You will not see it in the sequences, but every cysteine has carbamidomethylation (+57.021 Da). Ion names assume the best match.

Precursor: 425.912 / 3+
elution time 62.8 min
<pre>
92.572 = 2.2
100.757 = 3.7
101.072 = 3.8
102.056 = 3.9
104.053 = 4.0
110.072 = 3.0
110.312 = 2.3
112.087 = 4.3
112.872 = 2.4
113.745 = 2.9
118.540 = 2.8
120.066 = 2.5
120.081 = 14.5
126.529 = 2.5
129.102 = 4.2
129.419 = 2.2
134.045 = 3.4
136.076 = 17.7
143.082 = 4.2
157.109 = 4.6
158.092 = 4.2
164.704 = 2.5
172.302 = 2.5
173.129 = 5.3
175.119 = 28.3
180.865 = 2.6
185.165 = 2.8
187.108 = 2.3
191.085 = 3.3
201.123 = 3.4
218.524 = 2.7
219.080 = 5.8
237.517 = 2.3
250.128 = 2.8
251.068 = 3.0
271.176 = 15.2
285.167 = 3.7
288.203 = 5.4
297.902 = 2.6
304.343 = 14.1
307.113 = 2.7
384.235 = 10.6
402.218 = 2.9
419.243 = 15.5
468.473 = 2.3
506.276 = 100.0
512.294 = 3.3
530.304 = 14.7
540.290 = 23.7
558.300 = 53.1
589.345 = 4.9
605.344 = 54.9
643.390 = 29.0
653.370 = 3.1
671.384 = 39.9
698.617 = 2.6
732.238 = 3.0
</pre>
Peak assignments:
175.119	y1 +R
288.203	y2 +L
419.243	y3 +M
506.276	y4 +S
605.344	y5 +V
285.167	b2 +RQ
384.235	b3 +V
558.300	b5 +SS
671.384	b6 +I
157.109	y1-H2O
158.092	y1-NH3
271.176	y2-NH3
402.218	y3-NH3
540.290	b5-H2O
653.370	b6-H2O
530.304	a5
643.390	a6
173.129	internal-SI-CO
187.108	internal-VS
191.085	internal-SM-CO
201.123	internal-SI
219.080	internal-SM
101.072	imm Q
104.053	imm M
112.087	imm R-NH3
First choice: RQVSSIVSMLR (secure, 99%)
Backbone bonds with an ion: 8 of 10 | Precursor neutral mass: 1274.714 Da | Residues whose order the peaks leave open: R1-Q2

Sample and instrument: Digestion: trypsin. The instrument used was Q Exactive.